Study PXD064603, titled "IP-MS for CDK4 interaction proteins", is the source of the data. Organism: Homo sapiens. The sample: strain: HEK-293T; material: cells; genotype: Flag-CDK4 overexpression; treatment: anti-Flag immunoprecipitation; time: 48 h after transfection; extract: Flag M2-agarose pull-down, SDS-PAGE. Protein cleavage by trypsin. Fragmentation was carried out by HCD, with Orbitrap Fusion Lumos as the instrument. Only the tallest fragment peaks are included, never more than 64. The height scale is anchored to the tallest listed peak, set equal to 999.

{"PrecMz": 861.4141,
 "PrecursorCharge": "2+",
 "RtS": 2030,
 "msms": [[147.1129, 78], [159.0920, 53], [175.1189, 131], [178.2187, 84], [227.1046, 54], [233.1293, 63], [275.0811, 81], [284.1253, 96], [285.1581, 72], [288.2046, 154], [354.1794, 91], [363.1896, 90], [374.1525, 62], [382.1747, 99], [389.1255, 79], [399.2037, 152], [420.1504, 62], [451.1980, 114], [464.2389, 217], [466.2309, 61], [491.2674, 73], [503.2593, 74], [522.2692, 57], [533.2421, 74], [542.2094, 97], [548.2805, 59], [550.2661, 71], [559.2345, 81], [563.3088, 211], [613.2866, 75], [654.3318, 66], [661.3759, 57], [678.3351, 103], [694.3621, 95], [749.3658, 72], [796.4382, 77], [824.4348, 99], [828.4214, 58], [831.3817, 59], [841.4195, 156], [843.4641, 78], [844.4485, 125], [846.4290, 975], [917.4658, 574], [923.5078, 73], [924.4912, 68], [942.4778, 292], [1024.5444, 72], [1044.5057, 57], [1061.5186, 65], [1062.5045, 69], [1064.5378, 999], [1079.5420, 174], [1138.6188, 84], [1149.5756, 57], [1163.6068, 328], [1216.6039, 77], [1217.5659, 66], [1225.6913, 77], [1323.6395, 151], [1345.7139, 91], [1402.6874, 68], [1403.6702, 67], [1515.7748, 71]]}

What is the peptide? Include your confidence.
1. LGNNC(cam)VFAPADVTSEK	99%

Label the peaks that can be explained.
147.1129 [y1] | 363.1896 [y3] | 464.2389 [y4] | 563.3088 [y5] | 678.3351 [y6] | 749.3658 [y7] | 846.4290 [y8] | 917.4658 [y9] | 1064.5378 [y10] | 1163.6068 [y11] | 1323.6395 [y12] | 285.1581 [b3] | 399.2037 [b4] | 559.2345 [b5] | 1044.5057 [b10] | 828.4214 [y8-H2O] | 382.1747 [b4-NH3] | 542.2094 [b5-NH3] | 275.0811 [internal-NC(cam)] | 284.1253 [internal-PAD] | 374.1525 [internal-NC(cam)V] | 389.1255 [internal-NNC(cam)]

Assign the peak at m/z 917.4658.
m/z 917.4658: y9, the last 9 residues (APADVTSEK), charge 1+.

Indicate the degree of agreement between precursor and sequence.
Against the calculated m/z of 861.4118, the error is +2.7 ppm.